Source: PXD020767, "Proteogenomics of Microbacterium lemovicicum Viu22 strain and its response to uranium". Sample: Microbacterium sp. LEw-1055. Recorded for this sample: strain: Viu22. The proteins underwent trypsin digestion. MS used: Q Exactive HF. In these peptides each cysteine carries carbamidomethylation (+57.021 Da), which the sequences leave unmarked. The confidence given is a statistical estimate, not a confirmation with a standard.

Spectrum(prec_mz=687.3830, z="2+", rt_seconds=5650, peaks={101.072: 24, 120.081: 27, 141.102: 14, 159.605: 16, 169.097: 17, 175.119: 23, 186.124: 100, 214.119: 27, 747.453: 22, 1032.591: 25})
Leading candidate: NVQGIDALQFLR 0.90
Modified residues: none
Monoisotopic mass: 1372.7463 Da
Mass error: +3.7 ppm
Bonds covered: 4 of 11
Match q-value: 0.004
Precursor neutral mass: 1372.751 Da
Order not fixed by the main ion series: N1-V2, G4-D6, A7-L11
Assignments: 175.119 y1 +R, 747.453 y6, 1032.591 y9 +GID, 214.119 b2 +NV, 186.124 a2, 101.072 immonium Q, 120.081 immonium F